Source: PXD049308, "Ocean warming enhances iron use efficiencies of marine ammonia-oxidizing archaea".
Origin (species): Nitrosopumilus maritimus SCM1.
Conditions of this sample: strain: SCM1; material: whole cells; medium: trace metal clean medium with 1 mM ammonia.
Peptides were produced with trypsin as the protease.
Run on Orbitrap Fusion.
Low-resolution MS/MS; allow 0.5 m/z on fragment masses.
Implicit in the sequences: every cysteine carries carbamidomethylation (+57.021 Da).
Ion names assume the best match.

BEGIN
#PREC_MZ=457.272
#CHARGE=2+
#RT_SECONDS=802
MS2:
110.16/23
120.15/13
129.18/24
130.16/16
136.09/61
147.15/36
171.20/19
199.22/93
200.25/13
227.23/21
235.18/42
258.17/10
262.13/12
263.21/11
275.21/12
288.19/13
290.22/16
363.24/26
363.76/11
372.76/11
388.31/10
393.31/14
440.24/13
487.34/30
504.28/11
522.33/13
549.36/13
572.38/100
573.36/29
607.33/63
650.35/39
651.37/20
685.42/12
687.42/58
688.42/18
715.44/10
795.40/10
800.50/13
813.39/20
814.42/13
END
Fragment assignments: 147.15 is y1 +K; 275.21 is y2 +Q; 388.31 is y3 +L; 572.38 is y5 +PS; 687.42 is y6 +D; 800.50 is y7 +I; 227.23 is b2 +LI; 129.18 is y1-H2O; 258.17 is y2-NH3; 199.22 is a2; 573.36 is y5 isotope; 688.42 is y6 isotope
First choice: LIDPSLQK
Probability: 99%
Could also be: n/a
Modified residues: none; Elemental formula: C41H72N10O13; Theoretical neutral mass: 912.5280 Da; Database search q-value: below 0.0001; Species: Nitrosopumilus maritimus; Residues the ladder does not order: P4-S5